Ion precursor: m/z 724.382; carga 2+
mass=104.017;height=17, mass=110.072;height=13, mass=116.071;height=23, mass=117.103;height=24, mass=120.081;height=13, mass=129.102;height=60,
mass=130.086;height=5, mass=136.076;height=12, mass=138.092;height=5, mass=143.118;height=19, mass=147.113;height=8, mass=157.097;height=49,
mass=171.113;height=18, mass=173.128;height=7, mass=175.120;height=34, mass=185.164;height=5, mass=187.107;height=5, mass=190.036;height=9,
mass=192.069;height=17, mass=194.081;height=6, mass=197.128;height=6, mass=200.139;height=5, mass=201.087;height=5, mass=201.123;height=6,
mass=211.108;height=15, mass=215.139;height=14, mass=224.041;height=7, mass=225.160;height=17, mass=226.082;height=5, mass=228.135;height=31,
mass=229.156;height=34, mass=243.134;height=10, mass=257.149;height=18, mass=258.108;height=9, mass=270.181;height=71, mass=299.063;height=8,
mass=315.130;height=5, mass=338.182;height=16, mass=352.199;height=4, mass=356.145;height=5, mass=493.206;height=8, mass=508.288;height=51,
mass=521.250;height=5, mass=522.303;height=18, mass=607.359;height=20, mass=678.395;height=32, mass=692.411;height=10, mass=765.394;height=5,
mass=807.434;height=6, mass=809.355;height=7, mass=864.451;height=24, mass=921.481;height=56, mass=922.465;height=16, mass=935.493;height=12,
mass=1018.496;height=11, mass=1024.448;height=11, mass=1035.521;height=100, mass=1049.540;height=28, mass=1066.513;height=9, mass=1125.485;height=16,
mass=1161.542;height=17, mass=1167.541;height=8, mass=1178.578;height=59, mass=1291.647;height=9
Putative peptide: GVLE(+14.02)NGGEAVGLYR
Match probability: 0.90
Mods: methylation on E4 | Monoisotopic mass: 1446.7467 Da | Share of listed intensity explained: 67% | Protein: Phosphoenolpyruvate-protein phosphotransferase (ptsI, P08838) | Position in protein: 283-296 | Organism: Bacillus subtilis | Precursor neutral mass: 1446.749 Da | Stretches of unproven order: G1-V2, G11-L12
Matched peaks:
mass=104.017;height=17 [unknown], mass=110.072;height=13 [unknown], mass=116.071;height=23 [unknown], mass=117.103;height=24 [unknown], mass=120.081;height=13 [unknown], mass=129.102;height=60 [a2],
mass=130.086;height=5 [unknown], mass=136.076;height=12 [immonium Y], mass=138.092;height=5 [unknown], mass=143.118;height=19 [internal-AV-CO], mass=147.113;height=8 [unknown], mass=157.097;height=49 [b2],
mass=171.113;height=18 [internal-AV], mass=173.128;height=7 [unknown], mass=175.120;height=34 [y1], mass=185.164;height=5 [unknown], mass=187.107;height=5 [unknown], mass=190.036;height=9 [unknown],
mass=192.069;height=17 [unknown], mass=194.081;height=6 [unknown], mass=197.128;height=6 [unknown], mass=200.139;height=5 [unknown], mass=201.087;height=5 [internal-EA], mass=201.123;height=6 [unknown],
mass=211.108;height=15 [unknown], mass=215.139;height=14 [unknown], mass=224.041;height=7 [unknown], mass=225.160;height=17 [unknown], mass=226.082;height=5 [unknown], mass=228.135;height=31 [internal-AVG],
mass=229.156;height=34 [internal-LE(+14.02)-CO], mass=243.134;height=10 [unknown], mass=257.149;height=18 [internal-LE(+14.02)], mass=258.108;height=9 [internal-E(+14.02)N], mass=270.181;height=71 [b3], mass=299.063;height=8 [unknown],
mass=315.130;height=5 [internal-E(+14.02)NG], mass=338.182;height=16 [y2], mass=352.199;height=4 [unknown], mass=356.145;height=5 [unknown], mass=493.206;height=8 [unknown], mass=508.288;height=51 [y4],
mass=521.250;height=5 [unknown], mass=522.303;height=18 [unknown], mass=607.359;height=20 [y5], mass=678.395;height=32 [y6], mass=692.411;height=10 [unknown], mass=765.394;height=5 [unknown],
mass=807.434;height=6 [y7], mass=809.355;height=7 [unknown], mass=864.451;height=24 [y8], mass=921.481;height=56 [y9], mass=922.465;height=16 [b10-H2O], mass=935.493;height=12 [unknown],
mass=1018.496;height=11 [y10-NH3], mass=1024.448;height=11 [unknown], mass=1035.521;height=100 [y10], mass=1049.540;height=28 [unknown], mass=1066.513;height=9 [unknown], mass=1125.485;height=16 [unknown],
mass=1161.542;height=17 [y11-NH3], mass=1167.541;height=8 [unknown], mass=1178.578;height=59 [y11], mass=1291.647;height=9 [y12]

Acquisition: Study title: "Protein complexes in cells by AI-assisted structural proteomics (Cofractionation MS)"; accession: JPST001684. Sample: Bacillus subtilis subsp. subtilis str. 168. Conditions of this sample: strain: 168. Proteolysis was carried out with trypsin. Acquisition instrument: Q Exactive.